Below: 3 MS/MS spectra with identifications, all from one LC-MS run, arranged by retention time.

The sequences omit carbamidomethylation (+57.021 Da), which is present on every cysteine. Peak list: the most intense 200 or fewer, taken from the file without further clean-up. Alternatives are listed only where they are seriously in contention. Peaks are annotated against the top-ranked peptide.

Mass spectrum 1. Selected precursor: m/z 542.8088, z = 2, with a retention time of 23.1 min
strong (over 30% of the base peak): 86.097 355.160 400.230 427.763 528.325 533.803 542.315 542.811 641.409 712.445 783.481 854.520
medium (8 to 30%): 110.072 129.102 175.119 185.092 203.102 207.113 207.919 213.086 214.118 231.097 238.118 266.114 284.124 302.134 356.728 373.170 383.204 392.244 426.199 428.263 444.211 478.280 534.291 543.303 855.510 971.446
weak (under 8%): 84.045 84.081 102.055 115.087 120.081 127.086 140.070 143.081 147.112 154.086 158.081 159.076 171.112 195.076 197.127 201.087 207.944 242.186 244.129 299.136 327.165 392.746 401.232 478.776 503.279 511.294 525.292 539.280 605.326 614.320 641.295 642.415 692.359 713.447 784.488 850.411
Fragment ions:
y1 175.119
y3 400.230
y4 528.325
y5 641.409
y6 712.445
y6²⁺ 356.728
y7 783.481
y7²⁺ 392.244
y8 854.520
y8²⁺ 427.763
b2 231.097
b3 302.134
b4 373.170
b5 444.211
y3-NH3 383.204
y4-NH3 511.294
b2-H2O 213.086
b3-H2O 284.124
b4-H2O 355.160
b5-H2O 426.199
b6-H2O 539.280
a1 102.055
a2 203.102
parent-H2O²⁺ 533.803
parent-NH3²⁺ 534.291
parent²⁺ 542.811
AA-CO internal 115.087
AA internal 143.081
AAA internal 214.118
LK internal 242.186
TAA internal 244.129
imm. E-H2O 84.045
imm. K-NH3 84.081
imm. L/I 86.097
y7²⁺ isotope 392.746
y3 isotope 401.232
y8²⁺ isotope 428.263
y5 isotope 642.415
y6 isotope 713.447
y7 isotope 784.488
Top hit: ETAAALKPQR 0.99
Calculated monoisotopic mass: 1083.6037 Da

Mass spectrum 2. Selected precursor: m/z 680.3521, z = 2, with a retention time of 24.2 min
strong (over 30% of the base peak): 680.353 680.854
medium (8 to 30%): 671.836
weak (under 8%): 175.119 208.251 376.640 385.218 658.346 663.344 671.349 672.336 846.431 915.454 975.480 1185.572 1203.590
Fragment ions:
y1 175.119
y8 846.431
y9 975.480
y11 1203.590
b3 385.218
b8 915.454
b11 1185.572
parent-H2O²⁺ 671.349
parent-NH3²⁺ 671.836
parent²⁺ 680.353
parent-NH3²⁺ isotope 672.336
parent²⁺ isotope 680.854
Top hit: RLDEATTQAAQR 0.90
Calculated monoisotopic mass: 1358.6902 Da

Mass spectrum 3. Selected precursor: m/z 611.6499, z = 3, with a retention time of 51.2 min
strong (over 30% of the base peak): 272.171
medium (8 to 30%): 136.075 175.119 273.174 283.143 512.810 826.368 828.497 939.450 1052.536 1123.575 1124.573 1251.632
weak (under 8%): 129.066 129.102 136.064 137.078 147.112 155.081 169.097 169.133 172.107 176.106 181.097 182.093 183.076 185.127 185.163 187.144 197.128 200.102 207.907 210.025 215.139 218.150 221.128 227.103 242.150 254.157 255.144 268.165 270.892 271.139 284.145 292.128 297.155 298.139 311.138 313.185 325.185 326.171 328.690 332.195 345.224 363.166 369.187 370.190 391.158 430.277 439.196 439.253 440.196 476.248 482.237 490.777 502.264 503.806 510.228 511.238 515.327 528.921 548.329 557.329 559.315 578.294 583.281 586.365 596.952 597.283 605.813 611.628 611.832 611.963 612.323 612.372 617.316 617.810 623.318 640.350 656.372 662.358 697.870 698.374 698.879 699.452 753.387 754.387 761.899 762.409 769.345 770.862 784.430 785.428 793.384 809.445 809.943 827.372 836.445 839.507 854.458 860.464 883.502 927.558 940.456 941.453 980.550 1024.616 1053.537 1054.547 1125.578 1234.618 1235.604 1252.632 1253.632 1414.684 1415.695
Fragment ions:
y1 175.119
y2 272.171
y5 640.350
y11²⁺ 605.813
y12²⁺ 662.358
y13²⁺ 697.870
y14²⁺ 761.899
b2 311.138
b3 439.196
b4 510.228
b5 623.318
y2-NH3 255.144
y3-H2O 369.187
y14-NH3²⁺ 753.387
a2 283.143
a4 482.237
QA-CO internal 172.107
AL internal 185.127
QA internal 200.102
YQ internal 292.128
QAL internal 313.185
YQA internal 363.166
YQAL internal 476.248
imm. Y 136.075
imm. Y isotope 137.078
y2 isotope 273.174
a2 isotope 284.145
y3-H2O isotope 370.190
b3 isotope 440.196
y13²⁺ isotope 698.374
y13²⁺ 2nd isotope 698.879
Top hit: FYQALLGGEVDRPDPR 0.90
Calculated monoisotopic mass: 1831.9217 Da

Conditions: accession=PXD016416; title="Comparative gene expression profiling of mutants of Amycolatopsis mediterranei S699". Source organism: Amycolatopsis mediterranei S699. Sample details: material: cells. Enzyme: trypsin. The mass spectrometer was Q Exactive.